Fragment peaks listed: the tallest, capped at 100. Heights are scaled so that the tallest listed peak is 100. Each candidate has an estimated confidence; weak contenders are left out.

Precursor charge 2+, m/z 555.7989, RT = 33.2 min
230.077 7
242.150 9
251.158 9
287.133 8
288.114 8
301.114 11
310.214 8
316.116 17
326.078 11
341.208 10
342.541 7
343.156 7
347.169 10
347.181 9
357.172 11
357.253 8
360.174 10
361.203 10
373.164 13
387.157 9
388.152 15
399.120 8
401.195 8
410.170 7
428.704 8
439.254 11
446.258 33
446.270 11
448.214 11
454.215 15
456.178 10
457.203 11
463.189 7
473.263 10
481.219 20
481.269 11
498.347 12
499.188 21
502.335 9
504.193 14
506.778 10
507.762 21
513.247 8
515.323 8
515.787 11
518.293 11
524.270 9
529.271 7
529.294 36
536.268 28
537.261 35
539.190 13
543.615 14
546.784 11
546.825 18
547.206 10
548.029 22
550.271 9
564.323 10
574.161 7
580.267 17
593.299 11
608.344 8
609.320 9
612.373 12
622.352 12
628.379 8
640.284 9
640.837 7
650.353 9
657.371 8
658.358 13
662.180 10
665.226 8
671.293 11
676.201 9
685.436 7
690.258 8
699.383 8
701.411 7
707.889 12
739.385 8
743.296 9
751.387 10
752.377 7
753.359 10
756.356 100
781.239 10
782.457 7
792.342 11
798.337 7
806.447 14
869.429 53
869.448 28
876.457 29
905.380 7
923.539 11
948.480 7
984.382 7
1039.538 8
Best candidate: AGLLYM(+15.99)VAEK
Estimated confidence: high, 99%
Mass error: +3.7 ppm; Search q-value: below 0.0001; From protein: site-specific DNA-methyltransferase (adenine-specific) (CCNA_00656, A0A0H3C6A9); Protein's organism: Caulobacter vibrioides; Residues whose order the peaks leave open: G2-L3, V7-K10
Peaks accounted for: y4 = 446.258, y5 = 593.299, y6 = 756.356, y7 = 869.448, y9 = 1039.538, b3 = 242.150, b5 = 518.293, y5-CH4SO = 529.294, precursor-H2O++ = 546.784

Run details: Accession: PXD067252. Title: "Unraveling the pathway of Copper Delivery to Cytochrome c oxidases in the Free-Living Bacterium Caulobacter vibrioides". Taxonomy: Caulobacter vibrioides NA1000. Sample details: strain: NA1000; material: whole cells. The digestion used trypsin. Measurements were performed with timsTOF Pro as the instrument.